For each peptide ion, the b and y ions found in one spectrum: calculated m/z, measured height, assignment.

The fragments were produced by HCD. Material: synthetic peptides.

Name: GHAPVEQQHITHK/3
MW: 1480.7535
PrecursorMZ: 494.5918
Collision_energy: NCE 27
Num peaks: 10
147.113 13 y1
195.088 97 b2
266.125 67 b3
385.219 12 y3
462.246 10 b5
492.736 8 b9(2+)
498.303 11 y4
608.825 85 y10(2+)
644.344 100 y11(2+)
847.406 9 b8

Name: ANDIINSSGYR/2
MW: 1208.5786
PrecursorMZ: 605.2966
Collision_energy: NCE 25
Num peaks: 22
175.119 3 y1
186.087 16 b2
301.114 63 b3
338.182 1 y2
395.204 6 y3
398.701 1 y7(2+)
414.198 31 b4
455.243 1 y8(2+)
482.236 9 y4
512.757 1 y9(2+)
527.282 8 b5
569.268 18 y5
569.778 2 y10(2+)
641.325 2 b6
683.311 71 y6
728.357 1 b7
796.395 100 y7
815.389 1 b8
909.479 18 y8
1024.506 26 y9
1035.474 1 b10
1138.549 1 y10

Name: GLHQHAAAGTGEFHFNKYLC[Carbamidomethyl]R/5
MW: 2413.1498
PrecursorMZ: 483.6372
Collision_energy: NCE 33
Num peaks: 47
171.113 19 b2
175.119 35 y1
287.148 44 b5(2+)
306.152 9 y4(2+)
308.172 15 b3
322.667 62 b6(2+)
335.150 43 y2
358.185 37 b7(2+)
370.200 3 y5(2+)
379.859 18 y8(3+)
393.704 14 b8(2+)
422.215 14 b9(2+)
427.221 10 y6(2+)
428.882 13 y9(3+)
436.230 12 b4
448.234 100 y3
472.225 8 b14(3+)
472.738 9 b10(2+)
490.903 7 y11(3+)
500.755 27 y7(2+)
501.249 26 b11(2+)
524.586 12 y12(3+)
543.593 7 y13(3+)
565.771 14 b12(2+)
567.272 10 y14(3+)
569.285 37 y8(2+)
573.289 22 b5
611.297 59 y4
642.819 23 y9(2+)
644.326 10 b6
707.340 6 y10(2+)
707.834 5 b14(2+)
715.363 6 b7
735.851 44 y11(2+)
739.392 11 y5
781.368 3 b15(2+)
786.375 18 y12(2+)
786.383 18 y20(3+)
786.401 18 b8
814.886 43 y13(2+)
843.422 4 b9
850.404 19 y14(2+)
853.435 18 y6
885.923 3 y15(2+)
1000.503 16 y7
1001.491 10 b11
1137.562 5 y8

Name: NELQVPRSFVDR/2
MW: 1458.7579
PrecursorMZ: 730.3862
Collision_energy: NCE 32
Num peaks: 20
175.119 100 y1
244.093 41 b2
290.146 2 y2
357.177 24 b3
389.214 2 y3
438.738 11 y7(2+)
485.235 15 b4
488.272 5 y8(2+)
536.283 3 y4
552.301 4 y9(2+)
584.304 8 b5
608.844 72 y10(2+)
623.315 6 y5
673.365 5 y11(2+)
837.458 4 b7
876.469 5 y7
975.537 2 y8
1103.596 3 y9
1170.627 4 b10
1285.654 67 b11

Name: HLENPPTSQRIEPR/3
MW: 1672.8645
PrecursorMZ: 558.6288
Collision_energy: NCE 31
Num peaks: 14
175.119 6 y1
251.150 50 b2
272.172 62 y2
380.193 5 b3
401.214 1 y3
494.236 11 b4
514.298 2 y4
542.299 3 y9(2+)
580.794 2 b10(2+)
590.825 37 y10(2+)
647.847 32 y11(2+)
701.857 25 b12(2+)
712.368 100 y12(2+)
768.910 53 y13(2+)

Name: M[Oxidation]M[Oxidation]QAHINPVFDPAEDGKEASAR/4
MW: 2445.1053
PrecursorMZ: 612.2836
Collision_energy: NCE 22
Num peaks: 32
295.078 6 b2
316.120 4 b5(2+)
359.696 12 y7(2+)
372.662 6 b6(2+)
377.519 2 y11(3+)
404.225 2 y4
417.209 5 y8(2+)
429.683 46 b7(2+)
464.885 3 y13(3+)
478.210 18 b8(2+)
481.731 6 y9(2+)
527.744 31 b9(2+)
530.258 39 y15(3+)
533.268 5 y5
565.775 53 y11(2+)
568.273 9 y16(3+)
601.278 14 b10(2+)
605.967 13 y17(3+)
623.289 16 y12(2+)
631.233 12 b5
651.654 5 y18(3+)
658.792 18 b11(2+)
675.333 9 y19(3+)
696.823 100 y13(2+)
718.019 11 y20(3+)
744.317 3 b6
746.357 6 y14(2+)
767.031 4 y21(3+)
794.884 43 y15(2+)
833.411 3 y8
851.905 9 y16(2+)
858.360 12 b7

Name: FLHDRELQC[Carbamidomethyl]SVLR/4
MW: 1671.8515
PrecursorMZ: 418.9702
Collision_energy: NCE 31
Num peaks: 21
175.119 59 y1
194.139 2 y3(2+)
261.160 9 b2
266.801 1 b6(3+)
288.203 100 y2
335.177 4 b5(2+)
347.182 4 b8(3+)
387.271 57 y3
398.219 7 b3
399.698 14 b6(2+)
456.240 18 b7(2+)
471.574 2 y11(3+)
474.303 30 y4
500.254 2 b12(3+)
502.763 2 y8(2+)
520.270 38 b8(2+)
634.334 9 y5
669.347 3 b5
798.389 7 b6
911.473 9 b7
1039.532 3 b8

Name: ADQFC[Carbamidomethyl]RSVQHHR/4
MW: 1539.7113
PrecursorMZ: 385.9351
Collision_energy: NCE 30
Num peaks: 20
156.593 5 y2(2+)
175.119 64 y1
187.071 16 b2
225.122 18 y3(2+)
226.126 1 y5(3+)
289.151 1 y4(2+)
307.171 4 y7(3+)
312.178 45 y2
360.514 11 y8(3+)
382.202 3 y6(2+)
409.537 17 y9(3+)
449.237 55 y3
460.252 12 y7(2+)
490.565 7 y11(3+)
540.267 55 y8(2+)
577.295 33 y4
613.802 100 y9(2+)
676.364 2 y5
677.831 2 y10(2+)
763.396 8 y6

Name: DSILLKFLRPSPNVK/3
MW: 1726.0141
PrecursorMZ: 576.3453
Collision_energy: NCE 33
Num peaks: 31
147.113 17 y1
203.066 16 b2
246.181 6 y2
316.150 28 b3
321.184 1 y6(2+)
360.224 1 y3
399.235 2 y7(2+)
429.234 14 b4
455.777 3 y8(2+)
457.277 5 y4
529.311 22 y9(2+)
542.318 2 b5
543.837 5 b9(2+)
593.359 61 y10(2+)
635.880 5 b11(2+)
641.362 14 y6
649.901 86 y11(2+)
670.413 1 b6
706.443 100 y12(2+)
741.427 18 b13(2+)
762.985 19 y13(2+)
790.962 5 b14(2+)
797.463 2 y7
806.501 2 y14(2+)
817.482 1 b7
910.547 3 y8
930.566 1 b8
1057.615 8 y9
1086.667 1 b9
1185.710 3 y10
1298.794 1 y11

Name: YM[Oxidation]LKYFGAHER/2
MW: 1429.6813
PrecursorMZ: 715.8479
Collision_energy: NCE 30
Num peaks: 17
175.119 5 y1
304.162 1 y2
311.106 15 b2
424.190 5 b3
441.220 2 y3
504.257 4 y8(2+)
512.258 1 y4
560.799 4 y9(2+)
569.279 9 y5
634.316 5 y10(2+)
715.348 1 b5
716.347 100 y6
862.417 1 b6
879.411 29 y7
1007.506 10 y8
1120.590 14 y9
1256.577 1 b10

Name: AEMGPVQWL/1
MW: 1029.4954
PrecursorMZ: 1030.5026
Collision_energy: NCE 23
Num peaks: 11
132.102 1 y1
389.149 1 b4
446.240 20 y3
486.202 2 b5
585.270 35 b6
642.361 28 y5
699.382 39 y6
713.329 85 b7
830.423 45 y7
899.408 100 b8
959.466 1 y8

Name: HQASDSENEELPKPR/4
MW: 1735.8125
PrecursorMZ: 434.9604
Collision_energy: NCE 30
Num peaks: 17
175.119 23 y1
249.163 16 y4(2+)
266.125 33 b2
272.172 26 y2
305.705 8 y5(2+)
337.162 18 b3
370.227 5 y6(2+)
400.267 3 y3
424.194 9 b4
434.748 26 y7(2+)
491.769 33 y8(2+)
497.319 100 y4
539.221 37 b5
599.807 4 y10(2+)
610.404 23 y5
626.253 14 b6
739.446 17 y6

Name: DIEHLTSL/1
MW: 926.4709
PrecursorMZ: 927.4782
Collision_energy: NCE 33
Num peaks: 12
132.102 1 y1
219.134 2 y2
229.118 4 b2
320.182 1 y3
358.161 3 b3
433.266 1 y4
495.220 100 b4
570.325 15 y5
608.304 40 b5
699.367 3 y6
709.352 15 b6
796.384 6 b7

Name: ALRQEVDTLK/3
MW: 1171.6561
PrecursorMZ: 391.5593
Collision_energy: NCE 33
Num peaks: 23
147.113 100 y1
171.118 3 b3(2+)
181.126 1 y3(2+)
185.128 12 b2
235.148 5 b4(2+)
238.639 1 y4(2+)
260.197 49 y2
299.669 6 b5(2+)
341.230 33 b3
361.245 48 y3
406.717 1 b7(2+)
457.241 1 b8(2+)
469.288 32 b4
476.271 72 y4
494.775 30 y8(2+)
551.317 27 y9(2+)
575.340 17 y5
598.331 81 b5
697.399 2 b6
704.383 3 y6
812.426 5 b7
832.441 1 y7
913.474 1 b8